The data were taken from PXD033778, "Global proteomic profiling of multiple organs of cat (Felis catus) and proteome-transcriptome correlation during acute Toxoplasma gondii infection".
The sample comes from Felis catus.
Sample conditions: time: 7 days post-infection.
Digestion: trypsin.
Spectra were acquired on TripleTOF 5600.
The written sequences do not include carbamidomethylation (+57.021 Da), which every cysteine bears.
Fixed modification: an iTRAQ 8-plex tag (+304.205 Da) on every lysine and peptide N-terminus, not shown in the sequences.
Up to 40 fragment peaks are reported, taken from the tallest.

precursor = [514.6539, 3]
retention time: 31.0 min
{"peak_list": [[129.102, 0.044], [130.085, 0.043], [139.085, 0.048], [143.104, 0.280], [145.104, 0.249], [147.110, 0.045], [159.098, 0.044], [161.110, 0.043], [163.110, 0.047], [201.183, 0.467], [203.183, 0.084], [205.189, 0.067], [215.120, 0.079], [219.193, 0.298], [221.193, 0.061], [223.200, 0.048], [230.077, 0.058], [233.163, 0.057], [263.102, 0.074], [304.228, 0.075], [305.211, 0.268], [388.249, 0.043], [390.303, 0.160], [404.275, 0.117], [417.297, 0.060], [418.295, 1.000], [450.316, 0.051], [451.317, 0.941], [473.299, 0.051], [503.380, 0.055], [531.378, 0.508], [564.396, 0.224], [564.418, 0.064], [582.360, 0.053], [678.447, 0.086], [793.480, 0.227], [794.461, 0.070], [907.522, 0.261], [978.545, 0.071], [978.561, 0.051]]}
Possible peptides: {"ILFDNAIK": "99%"}
Elemental formula: C58[13C]14H120N16[15N]2O18
Calculated mass: 1540.9438 Da
Precursor mass error: -2.6 ppm
Matched intensity: 60%
Bond coverage: 7 of 7
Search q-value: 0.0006
Observed mass: 1540.940 Da
Explained peaks: internal-DN 230.08, internal-FD 263.10, cleaved tag 305.21, a1 390.30, b1 418.30, y1 451.32, a2 503.38, b2 531.38, y2 564.40, b3 678.45, b4 793.48, b5 907.52, b6 978.56